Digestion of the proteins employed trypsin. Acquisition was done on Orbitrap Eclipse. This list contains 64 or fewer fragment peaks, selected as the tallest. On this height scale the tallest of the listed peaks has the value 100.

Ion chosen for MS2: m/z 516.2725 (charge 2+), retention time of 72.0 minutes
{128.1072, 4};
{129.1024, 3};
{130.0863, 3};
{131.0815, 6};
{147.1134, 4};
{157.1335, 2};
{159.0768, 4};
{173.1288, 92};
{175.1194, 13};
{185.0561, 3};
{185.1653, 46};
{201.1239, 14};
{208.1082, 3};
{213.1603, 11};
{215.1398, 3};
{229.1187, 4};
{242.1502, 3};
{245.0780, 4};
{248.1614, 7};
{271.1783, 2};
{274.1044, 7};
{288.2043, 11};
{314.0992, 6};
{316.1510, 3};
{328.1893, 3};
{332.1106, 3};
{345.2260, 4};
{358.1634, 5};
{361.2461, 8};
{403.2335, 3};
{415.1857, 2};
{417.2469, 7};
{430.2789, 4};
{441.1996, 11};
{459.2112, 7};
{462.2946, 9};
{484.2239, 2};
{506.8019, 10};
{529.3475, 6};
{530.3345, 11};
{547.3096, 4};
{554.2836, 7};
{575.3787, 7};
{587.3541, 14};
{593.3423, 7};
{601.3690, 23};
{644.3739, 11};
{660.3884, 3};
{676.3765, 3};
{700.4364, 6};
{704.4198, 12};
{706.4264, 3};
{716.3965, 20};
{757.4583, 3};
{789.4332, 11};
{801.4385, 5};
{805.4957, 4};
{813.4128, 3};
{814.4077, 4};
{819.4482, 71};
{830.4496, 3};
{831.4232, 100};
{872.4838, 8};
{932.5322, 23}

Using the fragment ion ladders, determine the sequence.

The precursor appears at m/z 516.2725 with charge 2+; its neutral mass is 1030.530 Da.

y ladder from the C-terminus, baseline water + proton = 19.018:
y1 175.1194: +156.1016 = R
y2 288.2043: +113.0849 = L/I
y3 417.2469: +129.0426 = E
y4 530.3345: +113.0876 = L/I
y5 601.3690: +71.0345 = A
y6 716.3965: +115.0275 = D
y7 831.4232: +115.0267 = D
Last y ion to MH+: 200.11 = a gap that may be L/I + S, or T + V (this step gives no order)

b ladder from the N-terminus, baseline proton = 1.007:
b2 201.1239: +200.1166 = a gap that may be L/I + S, or T + V (this step gives no order)
b3 316.1510: +115.0271 = D

These steps get as far as <gap 200.1166>DDALELR, leaving the gaps open. L stands for leucine or isoleucine, which have the same mass.

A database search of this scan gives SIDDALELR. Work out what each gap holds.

Gap 200.1166 -> SI (200.116)
Peptide mass: 1030.529 Da (calculated).

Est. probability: 99%
Explained peaks: 831.4232 -> y7; 173.1288 -> a2; 601.3690 -> y5; 716.3965 -> y6; 201.1239 -> b2; 175.1194 -> y1; 288.2043 -> y2; 530.3345 -> y4; 417.2469 -> y3; 229.1187 -> int ID; 813.4128 -> y7-18; 316.1510 -> b3; 271.1783 -> y2-17; 415.1857 -> int IDDA
Probable co-eluting peptide: VLDELTLTK, charge 2, m/z 516.30; its peaks: 147.1134 -> y1; 213.1603 -> b2; 248.1614 -> y2; 328.1893 -> b3; 361.2461 -> y3; 462.2946 -> y4; 575.3787 -> y5; 704.4198 -> y6; 819.4482 -> y7; 932.5322 -> y8